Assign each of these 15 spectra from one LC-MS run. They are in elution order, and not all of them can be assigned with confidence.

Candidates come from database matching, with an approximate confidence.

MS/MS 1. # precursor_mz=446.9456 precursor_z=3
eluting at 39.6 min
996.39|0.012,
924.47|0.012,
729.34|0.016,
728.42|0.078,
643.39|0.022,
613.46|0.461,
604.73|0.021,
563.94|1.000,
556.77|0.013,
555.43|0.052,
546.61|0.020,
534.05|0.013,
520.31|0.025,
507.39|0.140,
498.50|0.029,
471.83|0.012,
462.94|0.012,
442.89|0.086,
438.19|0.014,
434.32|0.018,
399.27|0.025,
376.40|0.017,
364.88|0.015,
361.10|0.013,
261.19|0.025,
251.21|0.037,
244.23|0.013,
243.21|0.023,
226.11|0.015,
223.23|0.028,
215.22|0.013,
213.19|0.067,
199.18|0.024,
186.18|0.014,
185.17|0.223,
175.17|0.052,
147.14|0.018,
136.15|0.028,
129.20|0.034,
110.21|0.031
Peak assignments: y1 = 175.17; y6 = 728.42; y7 2+ = 442.89; y8 2+ = 507.39; y9 2+ = 563.94; y10 2+ = 613.46; b2 = 213.19; y8-H2O 2+ = 498.50; a2 = 185.17; y6 iso1 = 729.34
Match: IVIERPAK(cam)SIR
Match confidence: 70%
Other candidates: none in contention
Neutral mass: 1337.815 Da

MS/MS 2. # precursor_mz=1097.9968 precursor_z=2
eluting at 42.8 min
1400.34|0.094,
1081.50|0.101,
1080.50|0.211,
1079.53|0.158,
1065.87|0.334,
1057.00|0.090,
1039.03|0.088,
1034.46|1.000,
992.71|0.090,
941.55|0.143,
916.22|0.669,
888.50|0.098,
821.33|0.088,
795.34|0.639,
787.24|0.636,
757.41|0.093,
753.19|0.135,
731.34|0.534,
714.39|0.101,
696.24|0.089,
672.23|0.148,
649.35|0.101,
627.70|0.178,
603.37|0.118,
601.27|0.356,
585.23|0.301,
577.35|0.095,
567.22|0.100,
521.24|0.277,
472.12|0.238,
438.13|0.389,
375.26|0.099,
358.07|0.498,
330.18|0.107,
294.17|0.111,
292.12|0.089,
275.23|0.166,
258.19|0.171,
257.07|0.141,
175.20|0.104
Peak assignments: y2 = 275.23; y3 = 438.13; y4 = 585.23; y6 = 795.34; b3 = 358.07; b4 = 472.12; b5 = 601.27; b6 = 672.23; b7 = 787.24; b8 = 916.22; y2-H2O = 257.07; y4-H2O = 567.22; a3 = 330.18
Match: (+26)-HGHNEADEPSATQPLM(ox)YQK
Match confidence: 85%
Other candidates: none in contention
Modified residues: an acetaldehyde adduct on the N-terminus and oxidation on M16
Explained intensity: 48%
Neutral mass: 2193.979 Da

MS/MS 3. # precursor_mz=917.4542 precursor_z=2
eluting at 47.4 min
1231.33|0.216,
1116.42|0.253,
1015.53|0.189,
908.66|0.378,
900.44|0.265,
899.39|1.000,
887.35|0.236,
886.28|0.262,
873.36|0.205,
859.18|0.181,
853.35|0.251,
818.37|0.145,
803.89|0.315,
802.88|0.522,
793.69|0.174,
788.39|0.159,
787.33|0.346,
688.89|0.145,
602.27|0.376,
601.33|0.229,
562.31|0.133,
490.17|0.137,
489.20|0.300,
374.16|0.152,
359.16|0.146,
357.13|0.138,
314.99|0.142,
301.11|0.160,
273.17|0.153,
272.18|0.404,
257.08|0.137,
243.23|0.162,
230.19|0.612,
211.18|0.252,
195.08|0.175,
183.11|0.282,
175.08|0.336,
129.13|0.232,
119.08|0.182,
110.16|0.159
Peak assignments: y1 = 175.08; y5 = 601.33; y7 = 787.33; y8 = 886.28; y9 = 1015.53; y10 = 1116.42; y11 = 1231.33; y14 2+ = 802.88; b2 = 230.19; y3-H2O = 359.16; y12-H2O 2+ = 688.89; precursor-H2O 2+ = 908.66; immonium H = 110.16; y7 iso1 = 788.39
Match: TQPLYDTQ(deam)VSVSHTTR
Match confidence: 80%
Other candidates: none in contention
Neutral mass: 1832.894 Da

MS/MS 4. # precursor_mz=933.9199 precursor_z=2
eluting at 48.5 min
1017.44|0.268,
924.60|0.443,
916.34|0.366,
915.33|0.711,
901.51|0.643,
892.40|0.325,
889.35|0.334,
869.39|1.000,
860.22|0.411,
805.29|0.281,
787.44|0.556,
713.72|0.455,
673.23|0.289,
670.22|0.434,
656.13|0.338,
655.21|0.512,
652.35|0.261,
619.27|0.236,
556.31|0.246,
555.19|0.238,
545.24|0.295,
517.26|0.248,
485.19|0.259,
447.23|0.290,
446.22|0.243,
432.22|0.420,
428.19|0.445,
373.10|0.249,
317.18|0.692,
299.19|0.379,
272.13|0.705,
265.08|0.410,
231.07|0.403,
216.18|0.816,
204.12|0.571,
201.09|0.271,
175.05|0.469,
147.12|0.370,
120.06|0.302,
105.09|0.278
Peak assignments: y1 = 147.12; y2 = 204.12; y4 = 432.22; y5 = 545.24; y9 = 1017.44; b2 = 216.18; b4 = 446.22; b5 = 517.26; b4-H2O = 428.19; y3-H2O or b3-H2O = 299.19; y3 or b3 = 317.18; precursor-H2O 2+ = 924.60
Match: SQTEANSMDENNLDIGK via the M+1 peak
Match confidence: 90%
Other candidates: none in contention
Modified residues: none
Explained intensity: 32%
Species: Salmonella phage
Neutral mass: 1865.825 Da (M+1 peak)

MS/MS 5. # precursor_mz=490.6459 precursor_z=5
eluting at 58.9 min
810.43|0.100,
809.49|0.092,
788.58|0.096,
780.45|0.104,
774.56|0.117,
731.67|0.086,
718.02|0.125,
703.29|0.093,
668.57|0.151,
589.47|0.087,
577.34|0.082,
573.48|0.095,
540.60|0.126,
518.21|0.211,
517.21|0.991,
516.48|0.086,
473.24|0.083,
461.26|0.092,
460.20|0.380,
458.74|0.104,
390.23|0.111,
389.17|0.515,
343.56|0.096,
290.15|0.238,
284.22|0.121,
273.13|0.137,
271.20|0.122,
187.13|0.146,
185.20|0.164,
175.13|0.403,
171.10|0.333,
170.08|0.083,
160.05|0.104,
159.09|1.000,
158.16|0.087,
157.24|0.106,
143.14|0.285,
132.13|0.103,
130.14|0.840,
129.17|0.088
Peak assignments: y1 = 175.13; y2 = 290.15; y3 = 389.17; y4 = 460.20; y5 = 517.21; y6 = 703.29; b2 = 171.10; b3 = 284.22; b9 2+ = 473.24; b15 2+ = 780.45; y2-NH3 = 273.13; a2 = 143.14; immonium W = 159.09; y3 iso1 = 390.23; y4 iso1 = 461.26; y5 iso1 = 518.21
Match: VAIVHRPGDKDC(cam)PGGWWGAVDR via the M+1 peak
Match confidence: 99%
Other candidates: none in contention
Modified residues: carbamidomethylation on C12
Explained intensity: 61%
Species: Salmonella phage
Neutral mass: 2448.193 Da (M+1 peak)

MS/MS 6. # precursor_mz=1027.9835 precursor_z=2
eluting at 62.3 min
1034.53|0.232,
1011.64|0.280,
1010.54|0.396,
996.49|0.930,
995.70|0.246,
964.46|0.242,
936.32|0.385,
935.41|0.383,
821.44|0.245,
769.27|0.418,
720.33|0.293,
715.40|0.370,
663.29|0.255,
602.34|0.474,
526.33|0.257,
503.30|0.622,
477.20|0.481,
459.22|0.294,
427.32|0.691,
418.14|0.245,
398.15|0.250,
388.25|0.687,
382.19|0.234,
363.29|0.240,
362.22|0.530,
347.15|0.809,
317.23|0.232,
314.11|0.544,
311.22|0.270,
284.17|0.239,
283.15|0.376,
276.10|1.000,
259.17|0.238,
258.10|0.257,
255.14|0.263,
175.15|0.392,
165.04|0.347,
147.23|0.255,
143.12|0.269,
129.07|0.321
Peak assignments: y1 = 147.23; y4 = 362.22; y5 = 477.20; y6 = 663.29; y7 = 720.33; y8 = 821.44; y9 = 935.41; y10 = 1034.53; b2 = 276.10; b3 = 347.15; b4 = 418.14; y1-H2O = 129.07; y5-H2O = 459.22; b2-H2O = 258.10
Match: M(ox)QAAGAQAYLVNTGWN(deam)GTGK
Match confidence: 95%
Other candidates: none in contention
Modified residues: oxidation on M1 and deamidation on N16
Explained intensity: 36%
Neutral mass: 2053.952 Da

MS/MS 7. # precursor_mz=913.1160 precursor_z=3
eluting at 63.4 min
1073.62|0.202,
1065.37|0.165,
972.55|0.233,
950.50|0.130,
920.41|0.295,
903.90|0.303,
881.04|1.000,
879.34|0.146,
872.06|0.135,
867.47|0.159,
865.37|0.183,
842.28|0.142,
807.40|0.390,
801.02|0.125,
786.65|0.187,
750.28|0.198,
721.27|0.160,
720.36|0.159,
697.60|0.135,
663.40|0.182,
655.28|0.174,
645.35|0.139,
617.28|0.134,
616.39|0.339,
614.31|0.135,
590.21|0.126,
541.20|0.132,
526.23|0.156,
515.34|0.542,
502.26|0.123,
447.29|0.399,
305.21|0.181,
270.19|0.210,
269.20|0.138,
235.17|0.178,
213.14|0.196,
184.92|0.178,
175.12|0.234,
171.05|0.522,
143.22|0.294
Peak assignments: y3 = 305.21; y5 = 515.34; y6 = 616.39; y10 = 972.55; y11 = 1073.62; y16 2+ = 801.02; y17 2+ = 865.37; y20 3+ = 720.36; b2 = 171.05; b3 = 270.19; b8 = 879.34; a2 = 143.22
Match: AVVPDPHYQEPGNMQTGEAVTPIGTK via the M+1 peak
Match confidence: 99%
Other candidates: none in contention
Modified residues: none
Explained intensity: 34%
Species: Salmonella phage
Neutral mass: 2736.326 Da (M+1 peak)

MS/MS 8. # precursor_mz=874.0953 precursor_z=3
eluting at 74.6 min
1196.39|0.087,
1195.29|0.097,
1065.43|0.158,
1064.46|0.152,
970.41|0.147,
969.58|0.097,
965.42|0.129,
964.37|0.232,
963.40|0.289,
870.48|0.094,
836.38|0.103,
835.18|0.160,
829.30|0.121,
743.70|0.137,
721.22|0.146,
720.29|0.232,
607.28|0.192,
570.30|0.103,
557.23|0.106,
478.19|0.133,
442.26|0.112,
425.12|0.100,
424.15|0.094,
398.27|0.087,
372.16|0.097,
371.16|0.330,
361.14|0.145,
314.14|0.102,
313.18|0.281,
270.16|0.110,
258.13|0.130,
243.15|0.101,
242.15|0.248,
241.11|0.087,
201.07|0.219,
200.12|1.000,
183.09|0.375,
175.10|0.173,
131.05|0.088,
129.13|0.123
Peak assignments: y1 = 175.10; y4 = 478.19; y5 = 607.28; y6 = 720.29; y9 = 963.40; y10 = 1064.46; y18 2+ = 969.58; b2 = 200.12; b3 = 313.18; b5 = 570.30; b15 2+ = 829.30; y2-H2O = 258.13; b2-NH3 = 183.09; b4-NH3 = 424.15
Match: AQLQEIAQTK(cam)AADMTGADIEAMTR
Match confidence: 65%
Other candidates: none in contention
Neutral mass: 2619.264 Da

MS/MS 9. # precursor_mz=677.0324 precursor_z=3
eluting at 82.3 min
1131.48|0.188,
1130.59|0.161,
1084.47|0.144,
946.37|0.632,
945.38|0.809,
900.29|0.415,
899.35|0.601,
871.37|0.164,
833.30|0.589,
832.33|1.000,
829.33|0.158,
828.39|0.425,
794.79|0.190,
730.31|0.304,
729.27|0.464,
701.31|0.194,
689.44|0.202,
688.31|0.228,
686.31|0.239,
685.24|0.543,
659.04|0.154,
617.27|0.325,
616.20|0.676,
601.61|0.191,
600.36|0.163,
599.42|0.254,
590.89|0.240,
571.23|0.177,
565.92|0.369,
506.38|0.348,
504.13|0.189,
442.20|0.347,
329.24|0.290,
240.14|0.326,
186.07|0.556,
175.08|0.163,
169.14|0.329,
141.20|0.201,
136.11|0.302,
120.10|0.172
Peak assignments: y1 = 175.08; y3 = 329.24; y4 = 442.20; y5 = 571.23; y6 = 685.24; y7 = 832.33; y8 = 945.38; y9 = 1130.59; y9 2+ = 565.92; y10 2+ = 601.61; b5 = 616.20; b6 = 729.27; b7 = 828.39; b8 = 899.35; b9 = 1084.47; b10 2+ = 599.42; b13 2+ = 794.79; a6 = 701.31; a8 or b15-NH3 2+ = 871.37; immonium F = 120.10; b5 iso1 = 617.27; y6 iso1 = 686.31; b7 iso1 = 829.33; y7 iso1 = 833.30; b8 iso1 = 900.29
Match: TRDNEIVAK(cam)LFNELGPR
Match confidence: 90%
Other candidates: none in contention
Modified residues: carbamidomethylation on K9
Explained intensity: 68%
Neutral mass: 2028.075 Da

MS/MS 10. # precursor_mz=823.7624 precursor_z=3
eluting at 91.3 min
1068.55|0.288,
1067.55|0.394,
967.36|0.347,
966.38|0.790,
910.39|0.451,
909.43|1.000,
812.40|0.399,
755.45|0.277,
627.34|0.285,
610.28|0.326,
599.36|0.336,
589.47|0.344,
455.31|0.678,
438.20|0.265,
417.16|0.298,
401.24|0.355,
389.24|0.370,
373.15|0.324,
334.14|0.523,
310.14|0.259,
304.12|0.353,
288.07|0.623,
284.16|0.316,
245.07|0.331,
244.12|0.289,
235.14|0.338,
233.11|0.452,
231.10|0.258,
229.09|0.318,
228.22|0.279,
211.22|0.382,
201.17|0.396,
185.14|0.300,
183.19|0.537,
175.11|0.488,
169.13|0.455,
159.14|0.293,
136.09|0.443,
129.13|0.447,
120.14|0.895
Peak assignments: y1 = 175.11; y2 = 288.07; y3 = 401.24; y3 2+ = 201.17; y6 = 755.45; y7 = 812.40; y8 = 909.43; y8 2+ = 455.31; y9 = 966.38; y10 = 1067.55; b3 = 304.12; b4 = 417.16; b6 = 627.34; b2-H2O = 229.09; immonium F = 120.14; y8 iso1 = 910.39; y9 iso1 = 967.36; y10 iso1 = 1068.55
Match: VM(ox)GLPIVQGDFPMTGPGPQELIR via the M+1 peak
Match confidence: 98%
Other candidates: none in contention
Modified residues: oxidation on M2
Explained intensity: 52%
Species: Salmonella phage
Neutral mass: 2468.265 Da (M+1 peak)

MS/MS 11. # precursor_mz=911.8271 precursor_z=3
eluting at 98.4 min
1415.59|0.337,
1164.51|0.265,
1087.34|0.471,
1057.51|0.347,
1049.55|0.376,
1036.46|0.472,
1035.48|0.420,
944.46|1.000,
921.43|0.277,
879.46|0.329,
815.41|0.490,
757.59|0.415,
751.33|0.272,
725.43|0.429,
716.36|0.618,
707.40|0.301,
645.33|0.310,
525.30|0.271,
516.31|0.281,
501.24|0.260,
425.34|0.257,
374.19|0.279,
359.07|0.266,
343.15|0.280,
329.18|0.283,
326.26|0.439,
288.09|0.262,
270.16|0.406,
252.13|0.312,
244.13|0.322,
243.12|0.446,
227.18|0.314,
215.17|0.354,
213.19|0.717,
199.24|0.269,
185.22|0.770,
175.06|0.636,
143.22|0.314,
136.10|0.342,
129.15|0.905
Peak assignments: y1 = 175.06; y4 = 516.31; y5 = 645.33; y6 = 716.36; y6 2+ = 359.07; y7 = 815.41; y8 = 944.46; y9 = 1057.51; y13 = 1415.59; b7 = 707.40; b10 = 1049.55; b10 2+ = 525.30; a2 = 143.22
Match: GIKPPTIINDVAVN(deam)GDAIEVAELIDR
Match confidence: 85%
Other candidates: none in contention
Modified residues: deamidation on N14
Explained intensity: 34%
Species: Salmonella phage
Neutral mass: 2732.459 Da

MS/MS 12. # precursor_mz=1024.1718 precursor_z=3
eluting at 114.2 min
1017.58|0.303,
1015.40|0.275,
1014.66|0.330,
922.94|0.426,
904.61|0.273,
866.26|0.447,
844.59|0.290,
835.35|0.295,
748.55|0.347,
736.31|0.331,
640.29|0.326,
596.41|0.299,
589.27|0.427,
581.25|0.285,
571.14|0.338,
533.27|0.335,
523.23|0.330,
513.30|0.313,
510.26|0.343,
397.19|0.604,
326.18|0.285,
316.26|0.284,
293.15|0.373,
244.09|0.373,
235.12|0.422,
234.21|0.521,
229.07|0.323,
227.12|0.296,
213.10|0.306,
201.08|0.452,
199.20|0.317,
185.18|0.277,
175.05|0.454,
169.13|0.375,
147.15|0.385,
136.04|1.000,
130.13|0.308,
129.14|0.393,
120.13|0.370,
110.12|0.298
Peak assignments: no ion series assigned
Match: not identified
Neutral mass: 3069.494 Da

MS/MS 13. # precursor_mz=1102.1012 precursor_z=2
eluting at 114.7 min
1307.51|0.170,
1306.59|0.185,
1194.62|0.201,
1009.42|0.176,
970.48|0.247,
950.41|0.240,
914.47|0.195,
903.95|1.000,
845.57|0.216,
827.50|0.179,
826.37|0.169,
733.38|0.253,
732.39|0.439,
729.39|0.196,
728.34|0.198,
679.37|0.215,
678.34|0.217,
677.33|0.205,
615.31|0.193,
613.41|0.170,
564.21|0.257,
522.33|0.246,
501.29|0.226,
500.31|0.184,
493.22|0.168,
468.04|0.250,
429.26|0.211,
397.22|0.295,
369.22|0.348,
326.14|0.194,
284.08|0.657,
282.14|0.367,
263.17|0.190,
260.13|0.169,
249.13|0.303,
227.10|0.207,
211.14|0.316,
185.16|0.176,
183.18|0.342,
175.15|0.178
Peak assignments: y2 = 260.13; y5 = 501.29; y10 = 950.41; y13 = 1306.59; y18 2+ = 903.95; b3 = 284.08; b4 = 397.22; b7 = 678.34; b10 = 1009.42; a4 = 369.22; y13 iso1 = 1307.51
Match: ADPLPLAFAIQDGASYAGAILK via the M+1 peak
Match confidence: 70%
Other candidates: ADPLPLAFAIQ(deam)DGASYAGAILK (confidence 5%)
Neutral mass: 2202.188 Da (M+1 peak)

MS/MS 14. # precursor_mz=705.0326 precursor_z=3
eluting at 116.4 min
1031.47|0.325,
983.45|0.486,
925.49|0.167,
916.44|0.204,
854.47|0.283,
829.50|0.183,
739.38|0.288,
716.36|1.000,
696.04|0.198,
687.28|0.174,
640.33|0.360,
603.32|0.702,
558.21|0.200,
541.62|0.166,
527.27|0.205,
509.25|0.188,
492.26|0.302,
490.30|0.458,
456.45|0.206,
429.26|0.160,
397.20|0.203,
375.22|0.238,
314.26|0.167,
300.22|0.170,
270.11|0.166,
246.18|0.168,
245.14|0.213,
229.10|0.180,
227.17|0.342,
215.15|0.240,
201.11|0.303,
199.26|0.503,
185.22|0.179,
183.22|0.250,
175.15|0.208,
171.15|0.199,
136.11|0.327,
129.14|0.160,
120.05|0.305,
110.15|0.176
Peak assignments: y1 = 175.15; y2 = 246.18; y3 = 375.22; y4 = 490.30; y5 = 603.32; y6 = 716.36; y7 = 829.50; y8 = 916.44; y9 = 1031.47; b4 = 527.27; b5 = 640.33; b6 = 739.38; b7 = 854.47; b8 = 983.45; b8 2+ = 492.26; b9 2+ = 541.62; b4-H2O = 509.25; b16-H2O 2+ = 925.49; y2-NH3 or b3 2+ = 229.10; immonium H = 110.15; immonium Y = 136.11
Match: (ac)-LHYALVDEVDSILIDEAR
Match confidence: 85%
Other candidates: none in contention
Modified residues: acetylation on the N-terminus
Explained intensity: 60%
Neutral mass: 2112.076 Da

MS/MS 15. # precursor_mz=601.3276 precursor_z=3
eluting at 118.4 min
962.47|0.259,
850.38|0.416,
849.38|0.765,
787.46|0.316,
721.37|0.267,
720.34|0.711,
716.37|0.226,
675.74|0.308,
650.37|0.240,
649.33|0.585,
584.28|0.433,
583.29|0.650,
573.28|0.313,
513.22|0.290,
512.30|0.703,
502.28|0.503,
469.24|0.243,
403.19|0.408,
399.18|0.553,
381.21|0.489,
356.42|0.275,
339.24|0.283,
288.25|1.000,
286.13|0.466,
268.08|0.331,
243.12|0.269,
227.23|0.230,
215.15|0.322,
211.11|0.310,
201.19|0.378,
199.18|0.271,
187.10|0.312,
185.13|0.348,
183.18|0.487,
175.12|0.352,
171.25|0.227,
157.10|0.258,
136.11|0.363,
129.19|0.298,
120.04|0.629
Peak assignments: y1 = 175.12; y2 = 288.25; y3 = 403.19; y4 = 502.28; y5 = 649.33; y6 = 720.34; y7 = 849.38; y8 = 962.47; b2 = 185.13; b3 = 286.13; b4 = 399.18; b5 = 512.30; b6 = 583.29; b3-H2O = 268.08; b4-H2O = 381.21; a2 or y1-H2O = 157.10; immonium F = 120.04; b5 iso1 = 513.22; y5 iso1 = 650.37; y6 iso1 = 721.37; y7 iso1 = 850.38
Match: (ac)-AATILAEQLEAFVDLR
Match confidence: 90%
Other candidates: none in contention
Modified residues: acetylation on the N-terminus
Explained intensity: 64%
Neutral mass: 1800.961 Da

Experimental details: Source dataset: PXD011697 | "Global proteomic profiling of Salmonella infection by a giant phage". The analysed material came from Salmonella phage SPN3US. Sample conditions: material: cells; medium: M9CA medium with glucose. Proteins were cut into peptides with trypsin. The data come from Orbitrap Fusion Lumos. Low-resolution MS/MS; allow 0.5 m/z on fragment masses.